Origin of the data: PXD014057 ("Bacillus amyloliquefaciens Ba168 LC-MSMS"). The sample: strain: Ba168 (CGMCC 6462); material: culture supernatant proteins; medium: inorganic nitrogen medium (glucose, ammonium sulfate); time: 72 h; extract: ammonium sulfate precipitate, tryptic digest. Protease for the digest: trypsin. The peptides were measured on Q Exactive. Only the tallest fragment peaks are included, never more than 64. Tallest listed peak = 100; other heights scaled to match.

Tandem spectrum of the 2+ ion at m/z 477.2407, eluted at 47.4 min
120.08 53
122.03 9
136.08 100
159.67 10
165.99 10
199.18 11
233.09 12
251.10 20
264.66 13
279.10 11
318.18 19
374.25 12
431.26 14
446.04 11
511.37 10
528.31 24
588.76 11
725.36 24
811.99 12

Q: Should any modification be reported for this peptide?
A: No, nothing to report.

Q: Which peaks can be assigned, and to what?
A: y3 at 318.18, y4 at 431.26, y5 at 528.31, y5(2+) at 264.66, b2 at 279.10, a2 at 251.10, Imm-F at 120.08, Imm-Y at 136.08

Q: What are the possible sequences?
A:
1. YDFPLNGK (98%)

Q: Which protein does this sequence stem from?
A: Phytase (phy, A0A0G4QKE4), residues 105 to 112 (other genes whose proteins hold it: 3).

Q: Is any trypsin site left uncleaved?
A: Missed cleavages: none.